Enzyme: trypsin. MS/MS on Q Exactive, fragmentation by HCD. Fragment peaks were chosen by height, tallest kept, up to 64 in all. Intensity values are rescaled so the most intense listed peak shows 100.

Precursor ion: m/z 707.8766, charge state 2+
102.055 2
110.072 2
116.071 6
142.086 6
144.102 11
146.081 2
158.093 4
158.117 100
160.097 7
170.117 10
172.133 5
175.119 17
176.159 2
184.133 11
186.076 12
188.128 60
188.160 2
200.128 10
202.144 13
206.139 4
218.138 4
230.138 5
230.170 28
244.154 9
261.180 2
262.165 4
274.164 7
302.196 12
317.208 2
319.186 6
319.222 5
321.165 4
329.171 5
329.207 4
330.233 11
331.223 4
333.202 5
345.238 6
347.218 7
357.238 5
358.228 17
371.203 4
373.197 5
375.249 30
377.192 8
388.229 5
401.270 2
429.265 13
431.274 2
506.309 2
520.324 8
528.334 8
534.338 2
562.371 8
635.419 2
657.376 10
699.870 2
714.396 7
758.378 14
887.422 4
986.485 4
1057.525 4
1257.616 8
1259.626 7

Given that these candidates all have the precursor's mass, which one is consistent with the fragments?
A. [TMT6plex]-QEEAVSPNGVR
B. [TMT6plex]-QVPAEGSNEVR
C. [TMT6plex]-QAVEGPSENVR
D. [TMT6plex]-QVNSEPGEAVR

C ([TMT6plex]-QAVEGPSENVR). The matched b and y ions number 3 for A, 3 for B, 11 for C and 3 for D.

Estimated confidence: almost certain
Annotated peaks: 175.12 = y(1), 388.23 = y(3), 758.38 = y(7), 887.42 = y(8), 986.49 = y(9), 1057.53 = y(10), 358.23 = b(1), 429.27 = b(2), 528.33 = b(3), 657.38 = b(4), 714.40 = b(5), 158.09 = y(1)-NH3, 371.20 = y(3)-NH3, 330.23 = a(1), 401.27 = a(2), 102.06 = E immonium, 230.17 = tag ion